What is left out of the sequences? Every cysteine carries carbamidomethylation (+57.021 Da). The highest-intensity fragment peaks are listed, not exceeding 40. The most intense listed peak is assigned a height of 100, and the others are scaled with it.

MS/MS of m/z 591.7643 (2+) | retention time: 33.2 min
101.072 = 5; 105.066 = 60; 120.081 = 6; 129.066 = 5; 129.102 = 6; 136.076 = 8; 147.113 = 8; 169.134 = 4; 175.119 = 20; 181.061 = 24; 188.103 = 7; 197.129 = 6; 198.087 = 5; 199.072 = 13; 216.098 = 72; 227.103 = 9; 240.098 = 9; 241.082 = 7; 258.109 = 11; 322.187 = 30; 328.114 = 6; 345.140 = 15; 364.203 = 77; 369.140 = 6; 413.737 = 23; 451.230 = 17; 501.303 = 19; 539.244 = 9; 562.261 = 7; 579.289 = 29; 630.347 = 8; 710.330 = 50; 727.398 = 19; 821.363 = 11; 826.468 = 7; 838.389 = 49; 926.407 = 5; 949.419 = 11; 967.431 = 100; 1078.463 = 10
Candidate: SQEQMQEFR
Estimated probability: 0.99
Also possible: none found
Formula: C48H75N15O18S
Theoretical neutral mass: 1181.5135 Da
Error: +0.4 ppm
Share of listed intensity explained: 62%
Bonds covered: 7 of 8
Organism: Homo sapiens
Measured neutral mass: 1181.514 Da
Order not shown by the fragments: S1-Q2
Assigned peaks: {"967.431": "y7", "216.098": "b2", "710.330": "y5", "838.389": "y6", "322.187": "y2", "579.289": "y4", "175.119": "y1", "451.230": "y3", "345.140": "b3", "199.072": "b2-NH3", "821.363": "y6-NH3", "949.419": "y7-H2O", "258.109": "int. QE", "1078.463": "y8-NH3", "539.244": "y8-H2O^2", "240.098": "int. QE-H2O", "562.261": "y4-NH3", "188.103": "a2", "328.114": "b3-NH3", "120.081": "F immonium", "101.072": "Q immonium", "198.087": "b2-H2O"}

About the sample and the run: The material is from Homo sapiens. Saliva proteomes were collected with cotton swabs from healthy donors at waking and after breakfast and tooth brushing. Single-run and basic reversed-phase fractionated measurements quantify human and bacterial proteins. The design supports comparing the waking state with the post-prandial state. Sample details: material: saliva; clinical group: healthy; fraction: 4. Fragmentation | HCD.